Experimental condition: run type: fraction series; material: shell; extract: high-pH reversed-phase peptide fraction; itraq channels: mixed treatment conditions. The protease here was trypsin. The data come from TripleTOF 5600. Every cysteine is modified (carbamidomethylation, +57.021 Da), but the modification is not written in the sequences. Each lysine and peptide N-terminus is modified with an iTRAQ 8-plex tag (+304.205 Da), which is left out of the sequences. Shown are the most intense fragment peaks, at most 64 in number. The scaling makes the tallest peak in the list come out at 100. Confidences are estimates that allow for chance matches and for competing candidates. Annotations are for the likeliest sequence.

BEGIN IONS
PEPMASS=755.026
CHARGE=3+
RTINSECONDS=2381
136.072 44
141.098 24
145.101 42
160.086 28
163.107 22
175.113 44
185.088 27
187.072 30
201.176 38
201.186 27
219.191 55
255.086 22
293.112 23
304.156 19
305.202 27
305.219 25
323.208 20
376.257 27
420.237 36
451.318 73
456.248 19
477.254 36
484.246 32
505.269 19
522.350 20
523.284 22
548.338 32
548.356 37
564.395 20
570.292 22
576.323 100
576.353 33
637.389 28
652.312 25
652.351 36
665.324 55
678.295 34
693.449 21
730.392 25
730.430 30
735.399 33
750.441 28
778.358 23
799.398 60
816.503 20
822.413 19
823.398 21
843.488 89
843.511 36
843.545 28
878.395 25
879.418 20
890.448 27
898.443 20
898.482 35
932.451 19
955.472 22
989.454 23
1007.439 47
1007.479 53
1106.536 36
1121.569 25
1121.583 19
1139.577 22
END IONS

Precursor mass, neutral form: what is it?
The calculation (m/z − 1.00728) × 3 returns 2262.056 Da.

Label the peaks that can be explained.
| m/z | ion |
|---|---|
| 304.156 | y2 |
| 678.295 | y5 |
| 878.395 | y7 |
| 1007.439 | y8 |
| 1106.536 | y9 |
| 376.257 | b1 |
| 523.284 | b2 |
| 799.398 | b4 |
| 898.482 | b5 |
| 955.472 | b6 |
| 989.454 | y8-H2O |
| 505.269 | b2-H2O |
| 735.399 | b4-CH4SO |
| 1139.577 | b8-H2O |

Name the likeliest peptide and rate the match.
AM(ox)EFVGTTVESLNMEER (0.99)

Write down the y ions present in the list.
y2, y5, y7, y8 and y9.

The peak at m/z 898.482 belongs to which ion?
The ion at m/z 898.482 is b5, corresponding to the first 5 residues (AMEFV), charge 1+.